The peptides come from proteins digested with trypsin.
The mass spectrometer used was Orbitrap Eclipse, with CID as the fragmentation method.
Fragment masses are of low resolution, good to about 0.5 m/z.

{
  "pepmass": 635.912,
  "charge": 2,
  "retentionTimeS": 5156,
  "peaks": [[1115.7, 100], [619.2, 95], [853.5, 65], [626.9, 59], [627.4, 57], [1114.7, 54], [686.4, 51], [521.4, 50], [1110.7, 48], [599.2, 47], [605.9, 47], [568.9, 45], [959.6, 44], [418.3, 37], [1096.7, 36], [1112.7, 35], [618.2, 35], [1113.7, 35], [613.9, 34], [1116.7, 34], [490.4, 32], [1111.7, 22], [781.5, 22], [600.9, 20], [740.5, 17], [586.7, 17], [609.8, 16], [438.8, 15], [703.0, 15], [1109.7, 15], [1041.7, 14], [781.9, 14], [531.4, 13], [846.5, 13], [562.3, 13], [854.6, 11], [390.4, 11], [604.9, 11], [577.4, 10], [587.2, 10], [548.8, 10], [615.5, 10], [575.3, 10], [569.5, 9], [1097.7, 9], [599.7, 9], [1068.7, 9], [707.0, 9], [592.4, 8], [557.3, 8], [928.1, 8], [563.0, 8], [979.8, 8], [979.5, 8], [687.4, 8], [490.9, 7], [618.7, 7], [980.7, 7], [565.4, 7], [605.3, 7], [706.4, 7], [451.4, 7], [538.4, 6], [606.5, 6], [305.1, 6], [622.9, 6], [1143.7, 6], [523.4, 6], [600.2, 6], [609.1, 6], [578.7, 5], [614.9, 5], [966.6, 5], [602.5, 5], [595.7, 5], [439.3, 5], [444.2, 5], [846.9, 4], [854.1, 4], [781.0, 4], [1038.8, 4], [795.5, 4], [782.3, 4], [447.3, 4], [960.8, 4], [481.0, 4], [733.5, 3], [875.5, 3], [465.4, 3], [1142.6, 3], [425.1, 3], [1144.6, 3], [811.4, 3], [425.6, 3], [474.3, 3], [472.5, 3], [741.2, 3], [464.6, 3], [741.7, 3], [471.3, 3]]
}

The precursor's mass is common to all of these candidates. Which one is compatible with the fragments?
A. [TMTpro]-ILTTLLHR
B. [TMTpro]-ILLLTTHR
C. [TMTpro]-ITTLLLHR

Answer: A
b and y ions with a match: 11 for A, 8 for B and 9 for C.

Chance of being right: 0.98
Assignments: 538.4 (y4), 740.5 (y6), 853.5 (y7), 418.3 (b1), 531.4 (b2), 733.5 (b4), 846.5 (b5), 959.6 (b6), 1096.7 (b7), 390.4 (a1), 1068.7 (a7), 626.9 (prec-H2O 2+), 960.8 (b6 iso1), 1097.7 (b7 iso1)